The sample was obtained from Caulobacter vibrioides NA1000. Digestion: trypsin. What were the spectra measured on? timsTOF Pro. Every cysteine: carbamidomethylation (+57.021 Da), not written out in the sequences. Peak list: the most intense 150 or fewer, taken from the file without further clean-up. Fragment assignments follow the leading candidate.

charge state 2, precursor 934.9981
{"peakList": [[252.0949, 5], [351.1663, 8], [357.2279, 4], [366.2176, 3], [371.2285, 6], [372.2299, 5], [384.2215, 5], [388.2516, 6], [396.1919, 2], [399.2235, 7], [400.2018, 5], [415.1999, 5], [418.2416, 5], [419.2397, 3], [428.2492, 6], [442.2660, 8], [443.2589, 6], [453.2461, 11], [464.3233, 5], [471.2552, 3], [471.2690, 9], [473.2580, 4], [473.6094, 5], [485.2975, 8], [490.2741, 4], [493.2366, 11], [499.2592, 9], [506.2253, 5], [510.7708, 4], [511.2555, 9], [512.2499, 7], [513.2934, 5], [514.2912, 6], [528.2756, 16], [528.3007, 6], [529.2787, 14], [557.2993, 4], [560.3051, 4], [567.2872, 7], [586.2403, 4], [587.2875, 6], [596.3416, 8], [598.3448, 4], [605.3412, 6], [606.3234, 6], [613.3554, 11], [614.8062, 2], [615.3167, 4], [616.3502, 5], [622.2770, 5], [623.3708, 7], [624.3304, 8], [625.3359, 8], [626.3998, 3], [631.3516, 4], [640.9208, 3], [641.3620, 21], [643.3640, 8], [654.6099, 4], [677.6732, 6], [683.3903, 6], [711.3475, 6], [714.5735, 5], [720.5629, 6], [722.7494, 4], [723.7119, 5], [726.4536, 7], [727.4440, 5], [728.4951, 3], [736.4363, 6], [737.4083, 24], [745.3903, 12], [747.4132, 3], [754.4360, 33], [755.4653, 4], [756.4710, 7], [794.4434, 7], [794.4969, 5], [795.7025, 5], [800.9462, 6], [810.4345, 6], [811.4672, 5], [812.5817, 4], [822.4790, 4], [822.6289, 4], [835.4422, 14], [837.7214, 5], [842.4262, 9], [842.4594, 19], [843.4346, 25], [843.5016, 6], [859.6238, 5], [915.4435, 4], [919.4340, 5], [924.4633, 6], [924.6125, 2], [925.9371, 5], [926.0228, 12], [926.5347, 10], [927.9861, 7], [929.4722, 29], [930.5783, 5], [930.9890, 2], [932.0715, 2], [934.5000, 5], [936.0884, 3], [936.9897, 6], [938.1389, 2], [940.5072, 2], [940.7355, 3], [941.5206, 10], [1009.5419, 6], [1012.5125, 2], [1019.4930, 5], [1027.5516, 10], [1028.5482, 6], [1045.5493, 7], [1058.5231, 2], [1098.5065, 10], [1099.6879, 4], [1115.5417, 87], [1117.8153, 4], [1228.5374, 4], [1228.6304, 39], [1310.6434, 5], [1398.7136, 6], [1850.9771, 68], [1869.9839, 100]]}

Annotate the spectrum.
366.22 b4-H2O+; 371.23 int(LSGL); 384.22 b4+; 418.24 y4+; 443.26 a5+; 453.25 b5-H2O+; 471.26 b5+; 471.27 y5-H2O+; 511.26 b6-NH3+; 528.28 b6+; 560.31 y6+; 614.81 y13++; 624.33 b7-NH3+; 631.35 y7+; 641.36 b7+; 726.45 a8+; 736.44 b8-H2O+; 737.41 b8-NH3+; 745.39 y8+; 754.44 b8+; 794.44 b9-NH3+; 811.47 b9+; 835.44 y18++; 842.46 y9+; 929.47 y10+; 940.51 b10+; 1009.54 b11-H2O+; 1027.55 b11+; 1028.55 b11+ iso1; 1058.52 y11+; 1098.51 y12-NH3+; 1115.54 y12+; 1228.63 y13+; 1398.71 y15+

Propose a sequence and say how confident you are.
1) QAALSGLLGESPNAAAAATR - 99%

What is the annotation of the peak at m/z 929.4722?
What appears at m/z 929.4722 is y10+, namely the last 10 residues (SPNAAAAATR), charge 1+.